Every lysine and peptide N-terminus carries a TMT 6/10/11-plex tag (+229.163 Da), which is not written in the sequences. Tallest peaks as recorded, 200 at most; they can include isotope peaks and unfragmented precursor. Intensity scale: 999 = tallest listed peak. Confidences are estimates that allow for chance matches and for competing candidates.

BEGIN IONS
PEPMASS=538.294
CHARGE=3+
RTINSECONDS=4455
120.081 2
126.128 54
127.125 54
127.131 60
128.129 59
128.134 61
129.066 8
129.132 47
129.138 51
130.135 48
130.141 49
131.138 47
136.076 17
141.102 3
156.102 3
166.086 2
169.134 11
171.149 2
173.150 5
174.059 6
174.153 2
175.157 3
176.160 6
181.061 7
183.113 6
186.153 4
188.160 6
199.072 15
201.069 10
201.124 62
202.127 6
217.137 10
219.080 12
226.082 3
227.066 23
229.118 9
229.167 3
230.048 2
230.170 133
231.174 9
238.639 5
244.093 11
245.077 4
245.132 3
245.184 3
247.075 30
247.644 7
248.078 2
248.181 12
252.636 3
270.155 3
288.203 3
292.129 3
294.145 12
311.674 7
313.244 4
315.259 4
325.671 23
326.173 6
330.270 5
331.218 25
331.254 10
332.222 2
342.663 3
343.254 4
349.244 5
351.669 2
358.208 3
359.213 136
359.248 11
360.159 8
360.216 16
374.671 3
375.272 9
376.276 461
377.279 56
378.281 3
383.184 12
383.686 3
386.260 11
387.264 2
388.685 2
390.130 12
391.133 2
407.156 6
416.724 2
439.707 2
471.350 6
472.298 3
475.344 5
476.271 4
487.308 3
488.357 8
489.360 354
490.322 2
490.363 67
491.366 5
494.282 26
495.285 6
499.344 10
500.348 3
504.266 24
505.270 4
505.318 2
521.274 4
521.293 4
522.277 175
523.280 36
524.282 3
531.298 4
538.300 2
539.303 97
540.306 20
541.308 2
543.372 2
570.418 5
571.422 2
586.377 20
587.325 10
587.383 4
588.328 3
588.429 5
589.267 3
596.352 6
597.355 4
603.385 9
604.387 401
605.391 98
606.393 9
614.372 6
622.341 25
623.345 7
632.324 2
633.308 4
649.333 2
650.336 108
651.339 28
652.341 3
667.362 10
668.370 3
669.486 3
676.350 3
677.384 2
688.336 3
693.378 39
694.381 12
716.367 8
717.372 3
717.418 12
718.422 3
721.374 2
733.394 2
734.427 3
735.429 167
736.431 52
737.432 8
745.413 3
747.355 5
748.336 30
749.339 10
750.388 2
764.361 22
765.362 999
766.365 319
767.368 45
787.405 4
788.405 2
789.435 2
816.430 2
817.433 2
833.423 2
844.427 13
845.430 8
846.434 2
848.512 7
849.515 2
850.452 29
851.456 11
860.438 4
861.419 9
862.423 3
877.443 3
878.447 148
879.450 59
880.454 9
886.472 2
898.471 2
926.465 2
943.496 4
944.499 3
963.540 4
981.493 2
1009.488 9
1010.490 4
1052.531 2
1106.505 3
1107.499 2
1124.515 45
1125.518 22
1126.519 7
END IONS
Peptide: EYQDLMDIK, near certain, 99%
PTMs: only the fixed ones
Matched intensity: 87%
Bond coverage: 8 of 8
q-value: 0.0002
From protein: Lamin Dm0 (Lam, P08928)
Position in protein: 381-389
Organism: Drosophila melanogaster
Order not shown by the fragments: none
Matched peaks: 765.362: b(4) | 376.276: y(1) | 604.387: y(3) | 489.360: y(2) | 766.365: b(4) M+1 | 522.277: b(2) | 735.429: y(4) | 878.447: b(5) | 359.213: b(1) | 230.170: cleaved tag | 650.336: b(3) | 605.391: y(3) M+1 | 490.363: y(2) M+1 | 201.124: internal DL-CO | 128.134: tag reporter | 127.131: tag reporter | 128.129: tag reporter | 879.450: b(5) M+1 | 377.279: y(1) M+1 | 127.125: tag reporter | 126.128: tag reporter | 736.431: y(4) M+1 | 129.138: tag reporter | 130.141: tag reporter | 130.135: tag reporter | 131.138: tag reporter | 129.132: tag reporter | 1124.515: b(7) | 767.368: b(4) M+2 | 523.280: b(2) M+1 | 247.075: internal MD | 748.336: b(4)-NH3 | 850.452: a(5) | 651.339: b(3) M+1 | 494.282: a(2) | 331.218: a(1) | 622.341: a(3) | 504.266: b(2)-H2O | 1125.518: b(7) M+1 | 586.377: y(3)-H2O | 136.076: imm Y | 360.216: b(1) M+1 | 717.418: y(4)-H2O | 219.080: internal MD-CO | 359.248: y(1)-NH3 | 244.093: internal QD | 851.456: a(5) M+1 | 217.137: internal LM-CO | 749.339: b(4)-NH3 M+1 | 880.454: b(5) M+2 | 606.393: y(3) M+2 | 1009.488: b(6) | 231.174: cleaved tag M+1 | 861.419: b(5)-NH3 | 229.118: internal DL | 737.432: y(4) M+2 | 360.159: internal DLM | 848.512: y(5) | 623.345: a(3) M+1 | 1126.519: b(7) M+2 | 495.285: a(2) M+1 | 471.350: y(2)-H2O | 407.156: internal YQD | 202.127: internal DL-CO M+1 | 747.355: b(4)-H2O | 491.366: y(2) M+2 | 587.383: y(3)-H2O M+1 | 505.270: b(2)-H2O M+1 | 963.540: y(6) | 633.308: b(3)-NH3 | 860.438: b(5)-H2O | 1010.490: b(6) M+1 | 652.341: b(3) M+2 | 378.281: y(1) M+2 | 718.422: y(4)-H2O M+1 | 245.132: internal LM | 245.184: y(2)(2+) | 292.129: internal YQ | 862.423: b(5)-NH3 M+1 | 524.282: b(2) M+2 | 1106.505: b(7)-H2O | 1107.499: b(7)-H2O M+1 | 849.515: y(5) M+1 | 981.493: a(6) | 632.324: b(3)-H2O | 248.078: internal MD M+1 | 332.222: a(1) M+1

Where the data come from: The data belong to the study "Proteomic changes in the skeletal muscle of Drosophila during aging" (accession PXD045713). Sample: Drosophila melanogaster. Recorded for this sample: run type: fraction series; strain: w1118; material: thorax (skeletal muscle), male; mixed conditions: age 1 week and 8 weeks; fraction: 11. Protein digestion was performed with trypsin. Instrument used: Orbitrap Fusion. Fragmentation used: HCD.